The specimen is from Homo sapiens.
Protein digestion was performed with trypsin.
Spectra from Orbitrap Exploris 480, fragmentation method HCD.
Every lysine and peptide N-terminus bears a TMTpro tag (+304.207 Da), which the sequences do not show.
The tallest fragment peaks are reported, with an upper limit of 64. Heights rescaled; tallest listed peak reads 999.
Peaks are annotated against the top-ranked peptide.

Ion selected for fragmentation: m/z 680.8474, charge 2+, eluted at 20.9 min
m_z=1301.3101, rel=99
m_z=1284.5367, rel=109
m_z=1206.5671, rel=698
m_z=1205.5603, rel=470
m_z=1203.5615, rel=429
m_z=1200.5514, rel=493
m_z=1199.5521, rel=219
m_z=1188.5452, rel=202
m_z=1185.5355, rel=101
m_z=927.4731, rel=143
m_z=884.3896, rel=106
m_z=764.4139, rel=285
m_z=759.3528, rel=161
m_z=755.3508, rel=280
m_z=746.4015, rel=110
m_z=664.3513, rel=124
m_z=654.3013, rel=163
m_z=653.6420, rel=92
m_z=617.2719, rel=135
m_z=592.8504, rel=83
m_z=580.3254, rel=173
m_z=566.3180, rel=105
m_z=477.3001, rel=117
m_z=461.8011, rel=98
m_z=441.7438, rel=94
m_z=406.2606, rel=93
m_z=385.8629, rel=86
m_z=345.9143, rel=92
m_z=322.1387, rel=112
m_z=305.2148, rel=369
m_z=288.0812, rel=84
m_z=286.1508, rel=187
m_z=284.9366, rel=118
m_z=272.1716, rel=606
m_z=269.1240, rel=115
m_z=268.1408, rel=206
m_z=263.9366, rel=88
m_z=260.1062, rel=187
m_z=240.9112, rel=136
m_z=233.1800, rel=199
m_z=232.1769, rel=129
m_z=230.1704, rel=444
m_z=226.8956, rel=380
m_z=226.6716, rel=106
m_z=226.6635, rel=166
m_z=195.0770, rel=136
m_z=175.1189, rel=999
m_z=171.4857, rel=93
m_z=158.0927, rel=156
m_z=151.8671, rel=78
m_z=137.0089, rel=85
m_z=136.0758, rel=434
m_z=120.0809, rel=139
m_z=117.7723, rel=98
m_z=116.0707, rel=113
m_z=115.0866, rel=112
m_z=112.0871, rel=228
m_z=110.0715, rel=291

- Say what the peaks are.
  112.09: Imm-R-NH3; 136.08: Imm-Y; 158.09: y1-NH3; 175.12: y1; 286.15: y2-NH3; 305.21: cleaved tag; 322.14: int TGY; 406.26: b1; 477.30: b2; 654.30: y5; 746.40: b5-H2O; 755.35: y6; 764.41: b5; 884.39: y7; 927.47: b6

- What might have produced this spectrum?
  TAETGYMQR
Confidence in the match: 0.99
Next best: none found

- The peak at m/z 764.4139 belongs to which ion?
  The signal at m/z 764.4139 corresponds to b5, namely the first 5 residues (TAETG), charge 1+.

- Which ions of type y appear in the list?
  y1, y5, y6 and y7.